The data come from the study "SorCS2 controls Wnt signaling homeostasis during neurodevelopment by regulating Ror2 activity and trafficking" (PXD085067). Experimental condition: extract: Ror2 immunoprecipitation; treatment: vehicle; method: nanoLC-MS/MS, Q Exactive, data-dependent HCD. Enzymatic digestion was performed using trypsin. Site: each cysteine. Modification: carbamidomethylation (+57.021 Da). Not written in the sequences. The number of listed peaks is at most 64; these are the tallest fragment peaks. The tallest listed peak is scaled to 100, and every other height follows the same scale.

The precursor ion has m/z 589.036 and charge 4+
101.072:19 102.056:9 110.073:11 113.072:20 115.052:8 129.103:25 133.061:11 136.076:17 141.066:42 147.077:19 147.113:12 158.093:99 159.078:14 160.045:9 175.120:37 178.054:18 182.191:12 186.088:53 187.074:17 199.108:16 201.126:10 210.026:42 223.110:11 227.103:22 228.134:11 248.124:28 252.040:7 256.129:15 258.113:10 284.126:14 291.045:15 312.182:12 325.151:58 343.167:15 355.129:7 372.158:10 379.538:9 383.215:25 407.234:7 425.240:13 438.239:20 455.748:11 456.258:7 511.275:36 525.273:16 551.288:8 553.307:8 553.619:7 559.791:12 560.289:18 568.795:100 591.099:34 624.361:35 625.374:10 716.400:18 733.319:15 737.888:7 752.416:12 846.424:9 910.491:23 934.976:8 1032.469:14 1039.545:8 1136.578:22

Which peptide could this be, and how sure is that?
NAGEIGEM[Oxidation]KDGVPEGTQLQAHR
Probability: 99%
Also possible: -

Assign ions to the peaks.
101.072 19 immonium Q
102.056 9 immonium E
110.073 11 immonium H
113.072 20 unassigned
115.052 8 unassigned
129.103 25 unassigned
133.061 11 unassigned
136.076 17 unassigned
141.066 42 internal GT-H2O
147.077 19 unassigned
147.113 12 unassigned
158.093 99 a2
159.078 14 internal GT
160.045 9 unassigned
175.120 37 y1
178.054 18 unassigned
182.191 12 unassigned
186.088 53 b2
187.074 17 internal GE
199.108 16 internal PE-CO
201.126 10 unassigned
210.026 42 unassigned
223.110 11 unassigned
227.103 22 internal PE
228.134 11 unassigned
248.124 28 unassigned
252.040 7 unassigned
256.129 15 unassigned
258.113 10 unassigned
284.126 14 internal PEG
291.045 15 unassigned
312.182 12 y2
325.151 58 unassigned
343.167 15 unassigned
355.129 7 b4-NH3
372.158 10 b4
379.538 9 y10^3+
383.215 25 y3
407.234 7 unassigned
425.240 13 unassigned
438.239 20 unassigned
455.748 11 y8^2+
456.258 7 unassigned
511.275 36 y4
525.273 16 unassigned
551.288 8 unassigned
553.307 8 unassigned
553.619 7 unassigned
559.791 12 y10-H2O^2+
560.289 18 y10-NH3^2+
568.795 100 y10^2+
591.099 34 unassigned
624.361 35 y5
625.374 10 unassigned
716.400 18 unassigned
733.319 15 unassigned
737.888 7 unassigned
752.416 12 y6
846.424 9 unassigned
910.491 23 y8
934.976 8 unassigned
1032.469 14 unassigned
1039.545 8 y9
1136.578 22 y10

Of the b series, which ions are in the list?
b2 and b4.

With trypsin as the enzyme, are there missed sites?
The count is 1, after K9.